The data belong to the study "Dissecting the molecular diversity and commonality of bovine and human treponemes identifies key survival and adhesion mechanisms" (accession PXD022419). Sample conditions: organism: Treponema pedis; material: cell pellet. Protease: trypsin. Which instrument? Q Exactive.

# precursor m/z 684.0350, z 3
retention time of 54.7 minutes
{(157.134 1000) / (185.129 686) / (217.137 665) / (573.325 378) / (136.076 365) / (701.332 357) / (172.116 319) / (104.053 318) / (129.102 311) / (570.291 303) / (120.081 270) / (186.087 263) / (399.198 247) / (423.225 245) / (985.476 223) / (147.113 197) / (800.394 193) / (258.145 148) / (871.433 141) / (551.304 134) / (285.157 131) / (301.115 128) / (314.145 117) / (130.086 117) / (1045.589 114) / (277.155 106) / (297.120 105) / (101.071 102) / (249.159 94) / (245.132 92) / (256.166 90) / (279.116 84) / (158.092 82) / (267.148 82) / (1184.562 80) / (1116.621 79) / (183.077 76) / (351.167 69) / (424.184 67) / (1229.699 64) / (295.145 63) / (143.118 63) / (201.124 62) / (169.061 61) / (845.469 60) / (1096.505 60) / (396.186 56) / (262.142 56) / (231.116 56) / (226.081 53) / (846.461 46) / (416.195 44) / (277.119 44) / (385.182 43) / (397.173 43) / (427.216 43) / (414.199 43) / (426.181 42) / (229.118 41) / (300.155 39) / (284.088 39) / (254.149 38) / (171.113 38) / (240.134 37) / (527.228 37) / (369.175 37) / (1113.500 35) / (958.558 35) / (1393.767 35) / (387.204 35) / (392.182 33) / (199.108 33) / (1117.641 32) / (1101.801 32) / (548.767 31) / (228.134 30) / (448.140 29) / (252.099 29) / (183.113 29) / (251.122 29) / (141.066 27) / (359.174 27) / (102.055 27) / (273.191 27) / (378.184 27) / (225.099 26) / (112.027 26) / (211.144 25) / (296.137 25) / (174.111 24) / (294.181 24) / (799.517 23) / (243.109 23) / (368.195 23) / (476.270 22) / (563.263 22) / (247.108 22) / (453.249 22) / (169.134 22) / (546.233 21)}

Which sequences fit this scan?
MLNADLYLASLGSKPTLDK
Match probability: 99%

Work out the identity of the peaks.
104.053 [immonium M], 129.102 [y1-H2O], 130.086 [y1-NH3], 136.076 [immonium Y], 147.113 [y1], 217.137 [a2], 240.134 [int(SLG-H2O)], 245.132 [b2], 258.145 [int(SLG)], 262.142 [y2], 300.155 [int(ADL)], 301.115 [int(NAD)], 359.174 [b3], 392.182 [int(DLY)], 414.199 [int(LNAD)], 427.216 [int(PTLD)], 476.270 [y4], 527.228 [b5-H2O], 573.325 [y5], 845.469 [y8], 846.461 [y16^2+], 958.558 [y9], 1045.589 [y10], 1116.621 [y11], 1229.699 [y12]
Probable co-eluting peptide: ALAQNAVMFFEK (2+), giving 185.129 [b2], 256.166 [b3], 423.225 [y3], 570.291 [y4], 701.332 [y5], 800.394 [y6], 871.433 [y7], 985.476 [y8]